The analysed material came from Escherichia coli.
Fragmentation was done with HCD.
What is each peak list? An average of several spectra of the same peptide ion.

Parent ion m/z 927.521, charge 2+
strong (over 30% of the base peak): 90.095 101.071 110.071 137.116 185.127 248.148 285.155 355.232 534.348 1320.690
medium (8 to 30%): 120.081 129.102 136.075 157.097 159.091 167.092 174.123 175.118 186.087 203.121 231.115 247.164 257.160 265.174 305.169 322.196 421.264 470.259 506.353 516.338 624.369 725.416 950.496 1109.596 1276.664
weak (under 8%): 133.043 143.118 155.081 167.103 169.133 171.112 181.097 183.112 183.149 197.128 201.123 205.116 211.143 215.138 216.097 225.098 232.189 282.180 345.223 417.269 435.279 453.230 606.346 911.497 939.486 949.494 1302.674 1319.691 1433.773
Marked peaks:
185.127 y1+
355.232 y3+
624.369 y6+
725.416 y7+
911.497 y8+
1109.596 y10+
1320.690 y12+
1433.773 y13+
157.097 b2+
285.155 b3+
421.264 b4+
534.348 b5+
1302.674 y12-H2O+
516.338 b5-H2O+
129.102 a2+
257.160 a3+
506.353 a5+
143.118 int(GI-CO)
171.112 int(GI)
183.149 int(IP-CO)
186.087 int(GQ)
211.143 int(IP)
265.174 int(QK(+8))
322.196 int(GQK(+8))
435.279 int(GQK(+8)I)
101.071 imm(Q)
159.091 imm(W)
Leading candidate: VGQK(+8)IPNPTWTPTAGIR(+10), probability 99%
PTMs: a heavy SILAC label on K4 and a heavy SILAC label on R17; Explained intensity: 53%; Protein: Probable L,D-transpeptidase YnhG (ynhG, P76193); Position in protein: 138-154; Taxon: Escherichia coli; Residues whose order the peaks leave open: V1-G2, P6-N7, P8-T9, P12-A14, G15-I16